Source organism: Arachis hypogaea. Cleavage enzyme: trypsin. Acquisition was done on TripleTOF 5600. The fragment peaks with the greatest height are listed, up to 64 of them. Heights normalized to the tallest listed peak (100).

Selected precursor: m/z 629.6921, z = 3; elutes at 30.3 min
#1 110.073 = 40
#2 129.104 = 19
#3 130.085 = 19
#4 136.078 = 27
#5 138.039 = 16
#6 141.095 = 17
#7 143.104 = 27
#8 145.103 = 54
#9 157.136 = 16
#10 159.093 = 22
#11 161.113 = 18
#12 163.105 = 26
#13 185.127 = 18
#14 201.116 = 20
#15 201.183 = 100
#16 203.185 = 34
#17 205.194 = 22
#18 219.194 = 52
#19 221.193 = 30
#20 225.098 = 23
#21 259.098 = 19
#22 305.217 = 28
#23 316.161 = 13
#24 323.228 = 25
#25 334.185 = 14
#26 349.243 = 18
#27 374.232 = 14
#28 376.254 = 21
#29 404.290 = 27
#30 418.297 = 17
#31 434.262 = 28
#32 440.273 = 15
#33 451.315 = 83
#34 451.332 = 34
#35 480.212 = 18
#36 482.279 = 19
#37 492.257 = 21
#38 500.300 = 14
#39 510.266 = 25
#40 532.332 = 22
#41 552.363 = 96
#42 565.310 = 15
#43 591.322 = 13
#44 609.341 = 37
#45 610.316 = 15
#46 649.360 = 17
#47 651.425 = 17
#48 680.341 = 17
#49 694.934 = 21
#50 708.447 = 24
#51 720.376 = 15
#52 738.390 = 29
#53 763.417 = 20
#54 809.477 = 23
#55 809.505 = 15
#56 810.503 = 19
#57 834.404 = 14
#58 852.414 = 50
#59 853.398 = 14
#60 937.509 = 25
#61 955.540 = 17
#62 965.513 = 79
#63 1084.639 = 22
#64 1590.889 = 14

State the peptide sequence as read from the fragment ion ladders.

A neutral mass of 1886.054 Da follows from the precursor at m/z 629.6921 with charge 3+.

y series | from C-terminus | start H2O + H+ (19.018):
y1 451.315: +432.297 = K(+304.21)
y2 552.363: +101.048 = T
y3 651.425: +99.062 = V
y4 708.447: +57.022 = G
y5 809.505: +101.058 = T
Spacing between the final y ion and MH+: 1077.56 = an unread stretch

b series read N-terminus first; origin at a proton (1.007):
b 510.266: +509.259 = an unread stretch
b 609.341: +99.075 = V
b 738.390: +129.049 = E
b 852.414: +114.024 = N
b 965.513: +113.099 = L/I

Joining the ladders at b 965.513 and y 809.505: 113.05 = L/I

Sequence with mass gaps: [509.259 Da]VENLLTGVTK[iTRAQ8plex]. L stands for leucine or isoleucine, which have the same mass.

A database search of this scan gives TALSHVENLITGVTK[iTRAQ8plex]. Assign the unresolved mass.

509.259: TALSH, 509.260 by calculation
Total: 1886.078 Da calculated, 1886.054 Da from the precursor.

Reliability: very strong
Peak identities: 451.315 = y1, 552.363 = y2, 651.425 = y3, 708.447 = y4, 809.505 = y5, 510.266 = b5, 609.341 = b6, 738.390 = b7, 852.414 = b8, 965.513 = b9, 492.257 = b5-H2O, 591.322 = b6-H2O, 720.376 = b7-H2O, 834.404 = b8-H2O, 610.316 = b12-NH3++, 937.509 = a9, 110.073 = immonium H